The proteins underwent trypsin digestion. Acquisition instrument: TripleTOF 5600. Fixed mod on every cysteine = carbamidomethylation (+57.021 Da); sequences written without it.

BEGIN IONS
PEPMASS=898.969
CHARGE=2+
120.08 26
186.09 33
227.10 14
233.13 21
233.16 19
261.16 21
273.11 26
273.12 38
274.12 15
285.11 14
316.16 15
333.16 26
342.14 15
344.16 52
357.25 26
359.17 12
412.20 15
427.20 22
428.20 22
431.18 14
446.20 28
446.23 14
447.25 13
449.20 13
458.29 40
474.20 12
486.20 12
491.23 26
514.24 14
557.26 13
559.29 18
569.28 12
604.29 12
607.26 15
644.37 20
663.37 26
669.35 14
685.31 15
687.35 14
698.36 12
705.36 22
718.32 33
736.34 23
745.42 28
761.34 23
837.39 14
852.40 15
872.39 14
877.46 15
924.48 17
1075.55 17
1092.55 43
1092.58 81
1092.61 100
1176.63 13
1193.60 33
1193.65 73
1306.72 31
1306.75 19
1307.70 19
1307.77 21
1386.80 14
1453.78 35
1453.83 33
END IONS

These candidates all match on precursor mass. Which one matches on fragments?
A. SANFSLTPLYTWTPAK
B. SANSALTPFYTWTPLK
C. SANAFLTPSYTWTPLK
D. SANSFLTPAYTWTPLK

C fits best. b and y ion matches: 1 for A, 5 for B, 12 for C and 5 for D.

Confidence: 0.99
Peaks accounted for: 357.25 = y3 +PLK; 458.29 = y4 +T; 644.37 = y5 +W; 745.42 = y6 +T; 1092.58 = y9 +PSY; 1193.60 = y10 +T; 1306.72 = y11 +L; 1453.78 = y12 +F; 273.12 = b3 +SAN; 344.16 = b4 +A; 491.23 = b5 +F; 705.36 = b7 +LT; 1075.55 = y9-NH3; 474.20 = b5-NH3; 687.35 = b7-H2O; 333.16 = internal-NAF; 449.20 = internal-TPSY